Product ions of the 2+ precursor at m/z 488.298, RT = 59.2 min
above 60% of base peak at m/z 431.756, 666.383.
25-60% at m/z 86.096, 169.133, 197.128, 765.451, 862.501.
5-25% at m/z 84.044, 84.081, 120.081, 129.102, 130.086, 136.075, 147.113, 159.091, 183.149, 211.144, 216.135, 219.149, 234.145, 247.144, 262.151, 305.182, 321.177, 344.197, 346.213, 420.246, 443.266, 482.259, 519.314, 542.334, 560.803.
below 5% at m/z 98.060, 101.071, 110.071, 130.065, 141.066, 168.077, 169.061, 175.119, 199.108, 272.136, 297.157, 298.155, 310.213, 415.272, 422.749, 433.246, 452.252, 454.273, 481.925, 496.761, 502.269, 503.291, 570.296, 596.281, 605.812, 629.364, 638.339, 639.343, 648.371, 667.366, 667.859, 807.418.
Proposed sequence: IPVFVVSSK
Reliability: confident, 99%
Calculated monoisotopic mass: 974.5801 Da | Intensity explained: 83% | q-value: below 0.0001 | Protein's organism: Pisum sativum | Measured neutral mass: 974.581 Da | Order taken from the database: none
Annotation: 84.08 imm K-NH3 | 86.10 imm L/I | 120.08 imm F | 129.10 y1-H2O | 130.09 y1-NH3 | 147.11 y1 | 169.13 internal-PV-CO | 183.15 a2 | 197.13 internal-PV | 211.14 b2 | 216.14 y2-H2O | 219.15 internal-VF-CO | 234.15 y2 | 247.14 internal-VF | 310.21 b3 | 321.18 y3 | 344.20 internal-PVF | 346.21 internal-VFV | 420.25 y4 | 422.75 y8-H2O 2+ | 431.76 y8 2+ | 433.25 internal-FVVS | 443.27 internal-PVFV | 519.31 y5 | 542.33 internal-PVFVV | 629.36 internal-PVFVVS | 648.37 y6-H2O | 666.38 y6 | 765.45 y7 | 862.50 y8

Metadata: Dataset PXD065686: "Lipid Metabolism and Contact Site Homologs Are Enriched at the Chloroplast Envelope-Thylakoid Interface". The analysed material came from Lathyrus oleraceus. Experimental condition: material: chloroplast membrane fraction; extract: sucrose gradient membrane fraction, in-gel tryptic digest. Cleavage enzyme: trypsin. The instrument was Orbitrap Eclipse.